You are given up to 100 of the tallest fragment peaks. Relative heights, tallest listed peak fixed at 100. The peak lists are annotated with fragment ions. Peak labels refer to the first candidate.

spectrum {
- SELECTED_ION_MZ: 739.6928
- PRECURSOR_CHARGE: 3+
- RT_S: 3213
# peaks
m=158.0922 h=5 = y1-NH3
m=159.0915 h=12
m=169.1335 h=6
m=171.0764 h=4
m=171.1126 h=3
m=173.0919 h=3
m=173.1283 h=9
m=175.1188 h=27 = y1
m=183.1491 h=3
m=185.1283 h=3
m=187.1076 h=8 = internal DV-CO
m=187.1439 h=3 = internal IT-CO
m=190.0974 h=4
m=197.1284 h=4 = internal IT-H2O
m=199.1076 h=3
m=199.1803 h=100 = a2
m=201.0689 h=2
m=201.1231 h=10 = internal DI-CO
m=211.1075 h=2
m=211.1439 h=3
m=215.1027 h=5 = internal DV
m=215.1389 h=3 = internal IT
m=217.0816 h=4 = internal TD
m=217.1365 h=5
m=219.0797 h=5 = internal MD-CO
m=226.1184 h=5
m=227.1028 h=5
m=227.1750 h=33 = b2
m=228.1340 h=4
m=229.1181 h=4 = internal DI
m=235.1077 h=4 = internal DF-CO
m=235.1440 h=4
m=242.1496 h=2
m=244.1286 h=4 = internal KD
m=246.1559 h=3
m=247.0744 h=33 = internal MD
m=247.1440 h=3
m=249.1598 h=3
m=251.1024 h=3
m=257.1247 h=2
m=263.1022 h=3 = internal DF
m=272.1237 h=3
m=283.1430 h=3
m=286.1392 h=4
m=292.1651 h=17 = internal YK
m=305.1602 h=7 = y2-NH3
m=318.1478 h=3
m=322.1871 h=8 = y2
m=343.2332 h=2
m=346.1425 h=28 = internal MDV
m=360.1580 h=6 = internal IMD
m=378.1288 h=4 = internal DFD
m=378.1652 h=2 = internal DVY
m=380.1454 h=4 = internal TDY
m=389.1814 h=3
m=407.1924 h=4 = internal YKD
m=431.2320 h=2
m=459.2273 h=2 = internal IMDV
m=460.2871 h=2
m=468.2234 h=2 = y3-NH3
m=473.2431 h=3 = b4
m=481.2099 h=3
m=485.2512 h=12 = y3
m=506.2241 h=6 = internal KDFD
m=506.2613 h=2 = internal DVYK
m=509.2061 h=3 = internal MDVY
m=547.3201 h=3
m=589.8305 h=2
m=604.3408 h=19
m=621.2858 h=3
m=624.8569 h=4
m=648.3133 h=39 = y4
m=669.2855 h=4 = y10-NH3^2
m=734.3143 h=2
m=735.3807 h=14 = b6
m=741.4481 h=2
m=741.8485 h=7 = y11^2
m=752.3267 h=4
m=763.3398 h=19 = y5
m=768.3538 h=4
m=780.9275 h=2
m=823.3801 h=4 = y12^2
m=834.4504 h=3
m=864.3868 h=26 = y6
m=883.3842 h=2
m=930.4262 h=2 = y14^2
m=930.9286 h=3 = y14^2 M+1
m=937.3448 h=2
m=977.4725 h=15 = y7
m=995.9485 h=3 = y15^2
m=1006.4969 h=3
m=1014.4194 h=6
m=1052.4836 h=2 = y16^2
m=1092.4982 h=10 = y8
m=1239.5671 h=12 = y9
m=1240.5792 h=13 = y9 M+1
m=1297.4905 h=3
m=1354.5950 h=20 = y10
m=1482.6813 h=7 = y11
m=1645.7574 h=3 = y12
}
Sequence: LIMDVYKDFDITDYYFR, 99%
PTMs: none
Monoisotopic mass: 2216.0500 Da
Share of listed intensity explained: 75%
Observed mass: 2216.057 Da
Residues whose order the peaks leave open: none

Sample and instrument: Proteolytic enzyme: trypsin. Fragment spectra were generated by HCD and measured on Q Exactive.